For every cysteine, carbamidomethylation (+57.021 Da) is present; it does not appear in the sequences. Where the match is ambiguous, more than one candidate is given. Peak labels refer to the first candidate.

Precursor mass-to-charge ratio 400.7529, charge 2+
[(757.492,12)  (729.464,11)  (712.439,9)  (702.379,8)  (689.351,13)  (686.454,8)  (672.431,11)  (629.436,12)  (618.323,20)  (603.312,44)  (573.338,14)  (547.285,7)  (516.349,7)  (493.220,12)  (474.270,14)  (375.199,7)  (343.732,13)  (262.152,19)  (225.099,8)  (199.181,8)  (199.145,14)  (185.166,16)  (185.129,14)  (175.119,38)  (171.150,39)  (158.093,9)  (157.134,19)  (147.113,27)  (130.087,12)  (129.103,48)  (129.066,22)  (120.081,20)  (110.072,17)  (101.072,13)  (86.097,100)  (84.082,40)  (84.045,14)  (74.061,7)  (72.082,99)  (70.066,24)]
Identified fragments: 72.082 -> immonium V; 84.082 -> immonium K-NH3; 101.072 -> a2; 129.066 -> b2; 129.103 -> y1-H2O; 130.087 -> y1-NH3; 147.113 -> y1; 158.093 -> a3; 516.349 -> y4; 712.439 -> y7-NH3; 729.464 -> y7
Proposed peptide: AGGVK(+43.01)VVK (moderate, 75%)
Precursor neutral mass: 799.491 Da

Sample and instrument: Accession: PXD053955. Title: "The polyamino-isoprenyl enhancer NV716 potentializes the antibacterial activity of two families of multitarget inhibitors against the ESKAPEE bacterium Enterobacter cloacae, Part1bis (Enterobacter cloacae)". This one is from Enterobacter cloacae. Digestion protease: trypsin. Analysis was carried out on Q Exactive Plus. Peaks come from MaxQuant's processed lists, in which most multiply charged fragments are given as 1+.